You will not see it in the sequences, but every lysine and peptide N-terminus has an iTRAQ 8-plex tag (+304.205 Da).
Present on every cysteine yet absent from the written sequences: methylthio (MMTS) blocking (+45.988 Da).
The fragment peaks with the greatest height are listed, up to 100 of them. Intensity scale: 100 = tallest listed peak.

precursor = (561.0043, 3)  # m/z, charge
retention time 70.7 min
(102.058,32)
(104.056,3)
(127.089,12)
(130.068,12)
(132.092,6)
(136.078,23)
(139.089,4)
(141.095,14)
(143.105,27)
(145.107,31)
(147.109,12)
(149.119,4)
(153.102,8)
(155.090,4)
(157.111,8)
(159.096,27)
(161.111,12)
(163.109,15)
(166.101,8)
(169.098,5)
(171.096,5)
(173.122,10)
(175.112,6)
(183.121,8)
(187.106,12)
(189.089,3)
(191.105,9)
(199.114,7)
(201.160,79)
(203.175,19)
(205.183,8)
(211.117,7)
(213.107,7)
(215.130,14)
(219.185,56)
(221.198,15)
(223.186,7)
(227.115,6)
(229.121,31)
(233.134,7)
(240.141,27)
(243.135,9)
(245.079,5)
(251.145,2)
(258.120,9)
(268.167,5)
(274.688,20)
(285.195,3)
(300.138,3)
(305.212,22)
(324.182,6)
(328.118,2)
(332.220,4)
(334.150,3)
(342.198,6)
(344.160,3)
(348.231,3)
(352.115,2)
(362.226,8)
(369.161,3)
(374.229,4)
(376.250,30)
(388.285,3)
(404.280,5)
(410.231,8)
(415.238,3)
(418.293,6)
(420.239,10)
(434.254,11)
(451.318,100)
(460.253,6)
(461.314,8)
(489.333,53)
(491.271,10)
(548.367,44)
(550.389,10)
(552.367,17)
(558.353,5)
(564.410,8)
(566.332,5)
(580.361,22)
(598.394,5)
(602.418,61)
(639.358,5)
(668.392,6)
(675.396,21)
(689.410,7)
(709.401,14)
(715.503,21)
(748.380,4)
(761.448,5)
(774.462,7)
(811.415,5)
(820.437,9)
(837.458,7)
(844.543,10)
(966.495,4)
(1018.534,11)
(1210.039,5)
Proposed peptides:
1. ALILEQEEK	99%
Formula: C61[13C]14H129N17[15N]2O23
Calculated monoisotopic mass: 1679.9919 Da
Explained intensity: 28%
Bond coverage: 8 of 8
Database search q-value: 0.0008
Neutral mass: 1679.991 Da
Residues the ladder does not order: none
Interpreted peaks: 451.318 = y1 | 580.361 = y2 | 709.401 = y3 | 837.458 = y4 | 966.495 = y5 | 376.250 = b1 | 489.333 = b2 | 602.418 = b3 | 715.503 = b4 | 844.543 = b5 | 820.437 = y4-NH3 | 410.231 = y4-H2O²⁺ | 305.212 = cleaved tag

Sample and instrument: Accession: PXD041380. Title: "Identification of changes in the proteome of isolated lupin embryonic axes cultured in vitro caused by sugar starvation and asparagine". The study's record names Lupinus albus and Lupinus mutabilis. The sample: material: embryonic axes; time: 96 h in vitro culture; medium: Heller medium. Cleaved with trypsin. Measurements were performed with Q Exactive as the instrument.